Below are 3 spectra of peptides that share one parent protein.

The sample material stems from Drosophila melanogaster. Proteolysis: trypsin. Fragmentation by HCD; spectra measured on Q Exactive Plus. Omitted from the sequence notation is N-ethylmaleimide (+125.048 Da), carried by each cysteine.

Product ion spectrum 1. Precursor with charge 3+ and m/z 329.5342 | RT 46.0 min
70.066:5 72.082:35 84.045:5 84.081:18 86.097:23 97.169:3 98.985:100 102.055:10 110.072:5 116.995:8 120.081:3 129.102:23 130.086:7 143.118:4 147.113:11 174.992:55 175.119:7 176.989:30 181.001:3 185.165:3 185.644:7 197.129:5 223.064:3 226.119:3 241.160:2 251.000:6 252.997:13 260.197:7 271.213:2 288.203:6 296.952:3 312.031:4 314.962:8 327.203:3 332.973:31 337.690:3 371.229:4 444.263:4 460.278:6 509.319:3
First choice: VKAVEAELK
Assignment confidence: 99%
Next best: none
What each peak is: 72.08 -> imm(V) | 86.10 -> imm(L/I) | 129.10 -> y(1)-H2O | 84.08 -> imm(K-NH3) | 147.11 -> y(1) | 102.06 -> imm(E) | 130.09 -> y(1)-NH3 | 260.20 -> y(2) | 460.28 -> y(4) | 84.05 -> imm(E-H2O) | 371.23 -> y(3)-H2O | 444.26 -> y(8) 2+ | 271.21 -> a(3)

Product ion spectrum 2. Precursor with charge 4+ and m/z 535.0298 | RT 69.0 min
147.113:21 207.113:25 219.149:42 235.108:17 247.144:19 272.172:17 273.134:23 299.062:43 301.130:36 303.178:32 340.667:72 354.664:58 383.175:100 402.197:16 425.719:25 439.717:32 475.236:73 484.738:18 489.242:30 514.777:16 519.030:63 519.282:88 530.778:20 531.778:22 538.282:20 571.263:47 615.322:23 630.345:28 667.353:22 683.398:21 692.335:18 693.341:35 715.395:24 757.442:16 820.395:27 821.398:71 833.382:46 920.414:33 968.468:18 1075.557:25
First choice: HYAQAHGIAISSGSPRPIM[Oxidation]K
Assignment confidence: 99%
Next best: none
What each peak is: 383.18 -> b(7) 2+ | 519.28 -> p-CH4SO 4+ iso1 | 475.24 -> b(9) 2+ | 519.03 -> p-CH4SO 4+ | 354.66 -> b(6) 2+ | 571.26 -> b(5) | 301.13 -> b(2) | 439.72 -> b(8) 2+ | 630.35 -> y(12) 2+ | 1075.56 -> y(10) | 207.11 -> int(YA-CO) | 715.40 -> y(14) 2+ | 615.32 -> b(18) 3+ | 273.13 -> a(2) | 531.78 -> b(10) 2+ | 667.35 -> y(19) 3+ | 147.11 -> y(1) | 683.40 -> y(14)-CH4SO 2+ | 538.28 -> y(10) 2+ | 530.78 -> p-NH3 4+ | 235.11 -> int(YA) | 757.44 -> y(6)

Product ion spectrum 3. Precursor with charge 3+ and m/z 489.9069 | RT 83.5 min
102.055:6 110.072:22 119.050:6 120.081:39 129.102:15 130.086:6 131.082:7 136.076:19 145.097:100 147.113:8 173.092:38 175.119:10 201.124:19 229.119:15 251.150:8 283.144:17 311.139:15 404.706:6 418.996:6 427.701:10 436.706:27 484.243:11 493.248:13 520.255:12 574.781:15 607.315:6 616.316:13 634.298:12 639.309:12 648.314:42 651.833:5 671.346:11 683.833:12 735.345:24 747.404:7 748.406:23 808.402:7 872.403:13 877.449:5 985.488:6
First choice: TAFYLHTNPM[Oxidation]TR
Assignment confidence: 99%
Next best: none
What each peak is: 145.10 -> a(2) | 648.31 -> y(10) 2+ | 120.08 -> imm(F) | 173.09 -> b(2) | 436.71 -> y(7) 2+ | 735.35 -> y(6) | 110.07 -> imm(H) | 136.08 -> imm(Y) | 283.14 -> int(FY-CO) | 574.78 -> y(9) 2+ | 311.14 -> int(FY) | 872.40 -> y(7) | 616.32 -> y(10)-CH4SO 2+ | 493.25 -> y(8) 2+ | 634.30 -> y(5) | 683.83 -> y(11) 2+ | 639.31 -> y(10)-H2O 2+ | 520.26 -> y(4) | 671.35 -> y(6)-CH4SO | 484.24 -> y(8)-H2O 2+ | 175.12 -> y(1) | 427.70 -> y(7)-H2O 2+ | 251.15 -> int(LH) | 808.40 -> y(7)-CH4SO | 985.49 -> y(8) | 404.71 -> y(7)-CH4SO 2+ | 651.83 -> y(11)-CH4SO 2+

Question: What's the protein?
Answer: Metastasis-associated protein MTA3 (MTA1-like, A0A0B4KG70).

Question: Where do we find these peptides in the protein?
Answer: VKAVEAELK (407-415), HYAQAHGIAISSGSPRPIMK (572-591), TAFYLHTNPMTR (594-605).

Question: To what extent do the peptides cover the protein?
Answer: 41 of its 922 residues (4%).